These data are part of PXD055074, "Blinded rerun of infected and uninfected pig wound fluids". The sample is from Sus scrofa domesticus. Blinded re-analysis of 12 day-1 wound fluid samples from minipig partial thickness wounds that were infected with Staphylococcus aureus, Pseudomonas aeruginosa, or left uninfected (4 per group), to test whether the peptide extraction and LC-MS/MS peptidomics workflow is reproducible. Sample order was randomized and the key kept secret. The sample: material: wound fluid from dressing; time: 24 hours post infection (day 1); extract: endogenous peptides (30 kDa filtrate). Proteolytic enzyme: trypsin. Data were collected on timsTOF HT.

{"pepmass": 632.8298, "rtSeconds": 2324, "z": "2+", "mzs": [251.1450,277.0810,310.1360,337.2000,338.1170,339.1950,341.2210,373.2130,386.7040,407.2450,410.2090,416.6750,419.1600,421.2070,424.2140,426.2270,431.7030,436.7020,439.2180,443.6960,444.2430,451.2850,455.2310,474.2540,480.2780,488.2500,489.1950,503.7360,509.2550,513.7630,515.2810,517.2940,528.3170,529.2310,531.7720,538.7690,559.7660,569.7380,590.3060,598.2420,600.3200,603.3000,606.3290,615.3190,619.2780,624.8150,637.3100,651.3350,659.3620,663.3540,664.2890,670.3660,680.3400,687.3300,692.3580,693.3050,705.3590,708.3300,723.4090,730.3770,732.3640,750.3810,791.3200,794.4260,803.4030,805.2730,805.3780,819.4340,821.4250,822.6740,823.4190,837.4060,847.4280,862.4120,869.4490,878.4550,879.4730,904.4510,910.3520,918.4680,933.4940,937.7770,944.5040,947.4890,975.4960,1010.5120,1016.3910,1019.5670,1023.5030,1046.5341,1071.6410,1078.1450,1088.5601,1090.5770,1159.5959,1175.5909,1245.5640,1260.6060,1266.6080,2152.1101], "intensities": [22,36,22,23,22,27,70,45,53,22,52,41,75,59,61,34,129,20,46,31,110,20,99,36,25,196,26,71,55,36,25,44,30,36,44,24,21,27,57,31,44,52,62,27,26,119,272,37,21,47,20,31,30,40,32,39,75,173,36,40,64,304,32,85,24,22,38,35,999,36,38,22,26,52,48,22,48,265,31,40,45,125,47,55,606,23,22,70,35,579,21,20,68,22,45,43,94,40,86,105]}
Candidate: AVGHLDDLPGALS
Est. probability: 99%
Formula: C55H89N15O19; Theoretical neutral mass: 1263.6459 Da; Intensity explained: 39%; Backbone bonds with an ion: 6 of 12; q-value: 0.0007; Peptide ends: one end was not made by the enzyme; Order taken from the database: A1-D7
Explained peaks: 444.24 y5; 708.33 b7; 821.43 b8; 918.47 b9; 975.50 b10; 488.25 b10²⁺; 1046.53 b11; 1159.60 b12; 426.23 y5-H2O; 538.77 y11-H2O²⁺; 1175.59 y12-H2O; 803.40 b8-H2O; 680.34 a7